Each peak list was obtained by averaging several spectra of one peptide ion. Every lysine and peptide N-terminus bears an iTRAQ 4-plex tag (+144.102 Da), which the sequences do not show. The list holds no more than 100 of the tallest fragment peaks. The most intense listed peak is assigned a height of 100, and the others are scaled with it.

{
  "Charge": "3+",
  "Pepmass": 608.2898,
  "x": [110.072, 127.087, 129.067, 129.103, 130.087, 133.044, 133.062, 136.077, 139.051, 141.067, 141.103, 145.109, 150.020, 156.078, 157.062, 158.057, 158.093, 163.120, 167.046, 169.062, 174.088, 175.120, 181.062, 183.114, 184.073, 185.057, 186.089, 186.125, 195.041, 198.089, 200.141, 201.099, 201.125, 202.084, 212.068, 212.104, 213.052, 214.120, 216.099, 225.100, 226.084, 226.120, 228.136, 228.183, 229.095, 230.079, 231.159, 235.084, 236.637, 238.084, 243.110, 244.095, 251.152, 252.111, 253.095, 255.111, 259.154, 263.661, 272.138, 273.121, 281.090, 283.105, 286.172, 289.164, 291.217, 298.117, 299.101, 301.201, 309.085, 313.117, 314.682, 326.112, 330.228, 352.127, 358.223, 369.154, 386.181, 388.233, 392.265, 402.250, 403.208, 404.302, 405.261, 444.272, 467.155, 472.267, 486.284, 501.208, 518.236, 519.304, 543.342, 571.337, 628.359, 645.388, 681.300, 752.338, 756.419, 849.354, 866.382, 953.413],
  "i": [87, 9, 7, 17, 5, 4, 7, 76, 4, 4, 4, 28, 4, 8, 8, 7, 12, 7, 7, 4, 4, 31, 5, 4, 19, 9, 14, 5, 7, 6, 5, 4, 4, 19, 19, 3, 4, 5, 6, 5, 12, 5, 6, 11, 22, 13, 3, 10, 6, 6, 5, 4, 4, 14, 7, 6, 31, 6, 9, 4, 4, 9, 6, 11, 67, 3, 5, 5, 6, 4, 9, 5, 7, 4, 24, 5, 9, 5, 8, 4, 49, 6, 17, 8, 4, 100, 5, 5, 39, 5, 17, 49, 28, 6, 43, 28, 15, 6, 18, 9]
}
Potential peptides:
  NVNVGQNSNAYDNNR (99%)
Molecular formula: C70[13C]3H115N26[15N]O28
Calculated monoisotopic mass: 1821.8476 Da
Fragment assignments: 136.077 -> immonium Y, 145.109 -> whole tag, 158.093 -> y_1-NH3, 174.088 -> int(NS-CO), 175.120 -> y_1, 184.073 -> int(NS-H2O), 186.089 -> int(GQ), 186.125 -> int(VN-CO), 201.099 -> int(NN-CO), 202.084 -> int(NS), 214.120 -> int(VN), 229.095 -> int(NN), 230.079 -> int(DN), 231.159 -> a_1, 243.110 -> int(QN), 255.111 -> int(SNA-H2O), 259.154 -> b_1, 272.138 -> y_2-NH3, 273.121 -> int(SNA), 289.164 -> y_2, 330.228 -> a_2, 358.223 -> b_2, 386.181 -> y_3-NH3, 403.208 -> y_3, 444.272 -> a_3, 472.267 -> b_3, 501.208 -> y_4-NH3, 518.236 -> y_4, 543.342 -> a_4, 571.337 -> b_4, 628.359 -> b_5, 681.300 -> y_5, 752.338 -> y_6, 756.419 -> b_6, 849.354 -> y_7-NH3, 866.382 -> y_7, 953.413 -> y_8

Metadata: Taxonomy: Plasmodium falciparum. Fragmentation = HCD.